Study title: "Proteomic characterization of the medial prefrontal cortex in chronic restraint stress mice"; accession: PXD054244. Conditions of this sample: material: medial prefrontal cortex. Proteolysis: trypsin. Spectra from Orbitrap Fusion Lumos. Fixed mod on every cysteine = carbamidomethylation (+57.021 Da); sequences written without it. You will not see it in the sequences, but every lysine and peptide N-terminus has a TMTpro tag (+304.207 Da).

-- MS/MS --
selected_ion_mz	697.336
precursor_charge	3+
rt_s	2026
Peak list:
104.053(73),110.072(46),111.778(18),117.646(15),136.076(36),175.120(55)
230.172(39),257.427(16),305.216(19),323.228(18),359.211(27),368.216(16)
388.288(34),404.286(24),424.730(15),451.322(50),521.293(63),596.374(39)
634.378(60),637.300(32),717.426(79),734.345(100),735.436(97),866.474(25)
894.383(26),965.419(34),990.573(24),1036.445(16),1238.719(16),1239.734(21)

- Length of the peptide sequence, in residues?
  Residue count: 16.

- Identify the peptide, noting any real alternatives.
  TDLTMSTAACPPSYDR
Probability correct: 99%

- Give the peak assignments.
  {"y6": 734.345, "immonium M": 104.053, "b2": 521.293, "b3": 634.378, "y1": 175.120, "immonium Y": 136.076, "y8": 965.419, "y5": 637.300, "y7": 894.383, "b5": 866.474, "cleaved tag": 305.216}